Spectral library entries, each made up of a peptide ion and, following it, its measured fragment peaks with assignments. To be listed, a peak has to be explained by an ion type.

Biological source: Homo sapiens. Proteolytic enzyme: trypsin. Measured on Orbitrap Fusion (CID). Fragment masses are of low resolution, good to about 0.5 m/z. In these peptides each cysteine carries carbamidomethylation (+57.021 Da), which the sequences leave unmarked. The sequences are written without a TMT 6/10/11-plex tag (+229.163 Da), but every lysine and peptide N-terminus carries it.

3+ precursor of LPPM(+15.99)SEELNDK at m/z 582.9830
[343.1,180] "b1"|[376.2,155] "y1"|[386.1,34] "b5²⁺"|[441.8,164] "b6-H2O²⁺"|[450.7,156] "b6²⁺"|[473.1,31] "y2-H2O"|[491.2,154] "y2"|[492.3,33] "y2 iso1"
[515.3,528] "b7²⁺"|[571.5,1000] "b8²⁺"|[576.9,154] "prec-H2O³⁺"|[587.2,27] "y3-H2O"|[588.2,149] "y3-NH3"|[589.2,30] "y3-NH3 iso1"|[605.2,406] "y3"|[606.3,75] "y3 iso1"
[684.3,81] "b4"|[686.4,135] "b10²⁺"|[701.4,113] "y4-NH3"|[702.3,40] "y4-NH3 iso1"|[718.4,62] "y4"|[771.4,29] "b5"|[830.3,33] "y5-NH3"|[847.4,24] "y5"
[900.5,38] "b6"|[901.3,20] "b6 iso1"|[1029.4,161] "b7"|[1030.4,79] "b7 iso1"
Estimated confidence: 99%

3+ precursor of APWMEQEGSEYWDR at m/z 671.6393
[290.2,118] "y2"|[301.1,121] "b1"|[476.2,470] "y3"|[521.1,139] "y8²⁺"|[551.4,1000] "b7²⁺"|[579.8,398] "b8²⁺"|[584.3,231] "b3"|[585.3,276] "y9²⁺"
[614.2,171] "b9-H2O²⁺"|[623.3,309] "b9²⁺"|[639.3,670] "y4"|[649.7,213] "y10²⁺"|[665.6,276] "prec-H2O³⁺"|[678.9,279] "b10-H2O²⁺"|[687.8,354] "b10²⁺"|[715.3,601] "b4 or y11²⁺"
[768.4,222] "y5"|[769.2,434] "b11²⁺"|[844.3,400] "b5"|[845.3,123] "b5 iso1"|[855.3,224] "y6"|[862.6,386] "b12²⁺"|[912.3,746] "y7"|[913.3,227] "y7 iso1"
[972.4,109] "b6"|[1041.3,281] "y8"
Estimated confidence: 99%

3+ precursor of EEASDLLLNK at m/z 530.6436
[376.2,94] "y1"|[377.2,30] "y1 iso1"|[485.5,144] "b7-H2O²⁺"|[490.3,480] "y2"|[491.3,205] "y2 iso1"|[525.1,1000] "prec-H2O³⁺"|[542.1,732] "b8-H2O²⁺"|[551.0,328] "b8²⁺"
[603.4,42] "y3"|[829.5,31] "y5"|[987.4,41] "b7"
Estimated confidence: 99%

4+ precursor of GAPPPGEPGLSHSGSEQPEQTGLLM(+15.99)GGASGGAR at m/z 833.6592
[360.1,144] "y4"|[447.1,145] "y5"|[518.3,67] "y6"|[575.2,83] "y7"|[632.3,388] "y8"|[633.3,92] "y8 iso1"|[759.4,123] "y16²⁺"|[770.6,357] "b15-H2O²⁺"
[779.2,216] "y9"|[780.1,122] "y9 iso1"|[844.0,166] "b16²⁺"|[892.4,265] "y10"|[893.4,75] "y10 iso1"|[908.1,1000] "b17²⁺"|[956.5,134] "b18²⁺"|[1021.4,148] "b19²⁺"
[1062.6,92] "y12"|[1085.1,134] "b20²⁺"|[1135.7,121] "b21²⁺"|[1164.3,171] "b22²⁺"|[1220.8,202] "b23²⁺"|[1277.3,120] "b24²⁺"
Estimated confidence: 99%

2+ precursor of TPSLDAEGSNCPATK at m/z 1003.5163
[331.2,182] "b1"|[376.3,112] "y1"|[477.3,125] "y2"|[515.2,49] "b3"|[628.3,93] "b4"|[645.3,413] "y4"|[646.2,66] "y4 iso1"|[743.4,812] "b5"
[744.3,58] "b5 iso1"|[805.4,152] "y5"|[814.3,87] "b6"|[829.3,40] "y14-H2O²⁺"|[838.3,254] "y14²⁺"|[919.5,62] "y6"|[925.3,55] "b7-H2O"|[926.4,39] "b7-H2O iso1"
[943.5,285] "b7"|[988.4,57] "y7-H2O"|[994.6,329] "prec-H2O²⁺"|[1006.5,45] "y7"|[1063.6,610] "y8"|[1064.5,273] "y8 iso1"|[1174.5,49] "y9-H2O"|[1192.5,112] "y9"
[1201.6,110] "b10"|[1245.6,84] "y10-H2O"|[1263.5,1000] "y10"|[1264.4,134] "y10 iso1"|[1333.6,56] "a11"|[1361.6,238] "b11"|[1378.5,143] "y11"|[1491.6,56] "y12"
[1529.7,131] "b13"|[1630.7,111] "b14"|[1675.7,628] "y14"|[1676.6,79] "y14 iso1"
Estimated confidence: 99%

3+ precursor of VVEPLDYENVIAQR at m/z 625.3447
[303.1,115] "y2"|[374.2,560] "y3"|[375.2,87] "y3 iso1"|[428.3,34] "b2"|[470.2,36] "y4-NH3"|[487.3,521] "y4"|[488.3,135] "y4 iso1"|[554.3,35] "y9²⁺"
[557.4,254] "b3"|[558.5,41] "b3 iso1"|[586.4,75] "y5"|[587.7,129] "b8²⁺"|[619.5,190] "prec-H2O³⁺"|[644.9,146] "b9²⁺"|[694.2,926] "b10²⁺"|[700.3,178] "y6"
[701.5,70] "y6 iso1"|[751.0,1000] "b11²⁺"|[767.4,118] "b5"|[768.3,73] "b5 iso1"|[786.6,366] "b12²⁺"|[829.4,52] "y7"|[882.5,216] "b6"|[883.4,45] "b6 iso1"
[1107.5,31] "y9"
Estimated confidence: 99%